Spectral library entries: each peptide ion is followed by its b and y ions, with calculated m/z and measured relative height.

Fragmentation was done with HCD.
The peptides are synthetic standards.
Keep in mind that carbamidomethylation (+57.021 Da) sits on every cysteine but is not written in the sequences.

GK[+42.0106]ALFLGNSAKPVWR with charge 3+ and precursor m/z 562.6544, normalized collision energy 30
175.119[50] (y1)
228.134[430] (b2)
299.171[300] (b3)
361.198[20] (y2)
412.255[20] (b4)
479.267[40] (y8++)
507.778[220] (y9++)
557.319[290] (y4)
564.320[330] (y10++)
637.854[609] (y11++)
685.414[90] (y5)
694.396[579] (y12++)
729.429[20] (b7)
729.914[999] (y13++)
756.452[50] (y6)
843.484[50] (y7)
957.526[50] (y8)
1014.548[190] (y9)
1127.632[60] (y10)
1274.700[10] (y11)

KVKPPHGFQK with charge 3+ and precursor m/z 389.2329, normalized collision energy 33
147.113[257] (y1)
228.171[143] (b2)
240.134[200] (y4++)
275.171[86] (y2)
308.664[114] (y5++)
357.190[171] (y6++)
405.716[856] (y7++)
422.240[86] (y3)
469.764[143] (y8++)
479.261[428] (y4)
519.298[57] (y9++)
616.320[314] (y5)
713.373[485] (y6)
810.426[999] (y7)

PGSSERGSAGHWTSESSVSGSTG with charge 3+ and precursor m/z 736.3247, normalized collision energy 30
177.087[999] (y2)
264.119[118] (y3)
408.173[184] (y5)
512.234[342] (b11++)
605.273[329] (b12++)
655.797[276] (b13++)
681.305[79] (y8)
699.313[79] (b14++)
763.835[355] (b15++)
807.351[355] (b16++)
829.380[118] (b9)
850.867[868] (b17++)
886.401[302] (b10)
900.401[526] (b18++)
943.917[381] (b19++)
972.428[539] (b20++)
1015.944[368] (b21++)
1023.460[237] (b11)
1209.540[92] (b12)

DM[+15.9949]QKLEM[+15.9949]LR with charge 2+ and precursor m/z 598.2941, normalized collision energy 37
175.119[377] (y1)
263.070[491] (b2)
288.203[164] (y2)
391.128[115] (b3)
403.234[147] (y6++)
435.238[164] (y3)
467.263[49] (y7++)
519.223[33] (b4)
540.781[98] (y8++)
564.281[573] (y4)
632.307[49] (b5)
677.365[999] (y5)
761.350[33] (b6)
805.460[475] (y6)
933.519[197] (y7)

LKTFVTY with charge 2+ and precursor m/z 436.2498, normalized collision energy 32
182.081[999] (y1)
242.186[120] (b2)
283.129[460] (y2)
343.234[80] (b3)
345.713[20] (b6++)
490.302[60] (b4)
589.371[70] (b5)
690.419[30] (b6)
758.408[50] (y6)

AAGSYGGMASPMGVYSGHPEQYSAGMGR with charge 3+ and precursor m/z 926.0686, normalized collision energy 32
143.081[160] (b2)
175.119[80] (y1)
200.103[130] (b3)
232.140[60] (y2)
287.135[150] (b4)
363.181[20] (y3)
420.202[90] (y4)
450.198[30] (b5)
491.239[80] (y5)
548.248[110] (y10++)
564.241[40] (b7)
578.271[100] (y6)
616.777[40] (y11++)
645.288[30] (y12++)
688.804[60] (y13++)
695.282[40] (b8)
741.335[110] (y7)
766.319[20] (b9)
770.336[190] (y14++)
819.870[50] (y15++)
848.381[210] (y16++)
853.351[30] (b10)
869.393[100] (y8)
913.901[80] (y17++)
962.427[869] (y18++)
998.436[70] (y9)
1005.943[410] (y19++)
1041.462[320] (y20++)
1095.489[999] (y10)
1106.982[70] (y21++)
1135.493[110] (y22++)
1164.004[270] (y23++)
1232.548[160] (y11)
1245.535[60] (y24++)
1289.569[180] (y12)
1376.601[200] (y13)
1539.665[210] (y14)
1638.733[40] (y15)
1695.754[60] (y16)
1923.848[60] (y18)

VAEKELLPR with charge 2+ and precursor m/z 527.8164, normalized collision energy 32
171.113[60] (b2)
175.119[529] (y1)
272.172[559] (y2)
300.155[120] (b3)
378.242[90] (y6++)
385.256[549] (y3)
478.282[30] (y8++)
498.340[999] (y4)
670.377[90] (b6)
755.477[569] (y6)
783.461[50] (b7)

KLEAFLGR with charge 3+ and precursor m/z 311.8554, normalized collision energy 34
173.116[20] (y3++)
175.119[579] (y1)
232.140[999] (y2)
242.186[70] (b2)
345.224[829] (y3)
371.229[110] (b3)
442.266[210] (b4)
492.293[60] (y4)
589.334[50] (b5)

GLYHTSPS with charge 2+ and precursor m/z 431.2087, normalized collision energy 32
171.113[100] (b2)
203.103[999] (y2)
290.135[30] (y3)
330.161[30] (b6++)
334.176[20] (b3)
471.235[110] (b4)
528.241[70] (y5)
572.283[130] (b5)
659.315[340] (b6)
691.305[90] (y6)

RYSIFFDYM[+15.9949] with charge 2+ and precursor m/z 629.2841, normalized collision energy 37
166.053[689] (y1)
320.172[20] (b2)
329.117[260] (y2)
407.204[60] (b3)
444.144[20] (y3)
520.288[160] (b4)
667.356[280] (b5)
814.425[100] (b6)
929.452[999] (b7)
1092.515[50] (b8)

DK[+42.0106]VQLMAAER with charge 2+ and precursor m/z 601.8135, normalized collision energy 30
175.119[90] (y1)
286.140[989] (b2)
304.162[50] (y2)
375.199[100] (y3)
385.208[330] (b3)
446.236[220] (y4)
459.247[20] (y8++)
513.267[60] (b4)
544.300[10] (y9++)
577.276[400] (y5)
626.351[80] (b5)
690.360[450] (y6)
818.419[999] (y7)
828.428[20] (b7)
917.487[829] (y8)